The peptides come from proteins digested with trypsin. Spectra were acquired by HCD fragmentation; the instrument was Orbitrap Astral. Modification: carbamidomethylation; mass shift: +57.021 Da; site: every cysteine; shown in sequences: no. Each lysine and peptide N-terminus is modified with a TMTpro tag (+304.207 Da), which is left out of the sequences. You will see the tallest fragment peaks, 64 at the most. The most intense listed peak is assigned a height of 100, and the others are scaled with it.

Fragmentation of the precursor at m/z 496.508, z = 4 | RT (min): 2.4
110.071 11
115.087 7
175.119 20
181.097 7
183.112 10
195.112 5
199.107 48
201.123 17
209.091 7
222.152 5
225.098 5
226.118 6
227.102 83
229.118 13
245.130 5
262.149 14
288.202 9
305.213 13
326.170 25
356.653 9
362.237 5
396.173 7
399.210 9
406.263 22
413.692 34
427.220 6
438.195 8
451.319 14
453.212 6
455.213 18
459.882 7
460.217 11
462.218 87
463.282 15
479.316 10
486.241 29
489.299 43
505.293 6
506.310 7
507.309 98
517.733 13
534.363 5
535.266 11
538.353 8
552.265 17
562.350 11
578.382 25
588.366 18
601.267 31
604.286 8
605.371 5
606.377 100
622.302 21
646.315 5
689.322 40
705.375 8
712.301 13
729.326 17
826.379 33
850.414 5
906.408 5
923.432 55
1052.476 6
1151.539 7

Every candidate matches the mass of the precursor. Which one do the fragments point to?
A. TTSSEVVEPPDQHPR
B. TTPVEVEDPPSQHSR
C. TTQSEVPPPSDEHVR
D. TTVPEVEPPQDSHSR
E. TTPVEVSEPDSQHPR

The answer is TTVPEVEPPQDSHSR, option D. Matched b and y ions by option: 3 for A, 9 for B, 3 for C, 17 for D and 5 for E.

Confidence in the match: 99%
Ions assigned: 110.071 -> imm H, 175.119 -> y1, 183.112 -> TV-H2O internal, 195.112 -> PP internal, 199.107 -> PE-CO internal, 201.123 -> TV internal, 209.091 -> PE-H2O internal, 225.098 -> SH internal, 226.118 -> PQ internal, 227.102 -> PE internal, 229.118 -> EV internal, 262.149 -> y2, 305.213 -> cleaved tag, 326.170 -> VPE internal, 356.653 -> y6-NH3²⁺, 399.210 -> y3, 406.263 -> b1, 413.692 -> y7²⁺, 427.220 -> TVPE internal, 438.195 -> PPQD internal, 453.212 -> y8-H2O²⁺, 455.213 -> PEVE internal, 459.882 -> y12³⁺, 460.217 -> y12³⁺+i, 462.218 -> y8²⁺, 479.316 -> a2, 486.241 -> y4, 489.299 -> b2-H2O, 507.309 -> b2, 517.733 -> y9-H2O²⁺, 552.265 -> PEVEP internal, 578.382 -> a3, 588.366 -> b3-H2O, 601.267 -> y5, 606.377 -> b3, 689.322 -> y12²⁺, 712.301 -> y6-NH3, 729.326 -> y6, 826.379 -> y7, 906.408 -> y8-NH3, 923.432 -> y8, 1052.476 -> y9, 1151.539 -> y10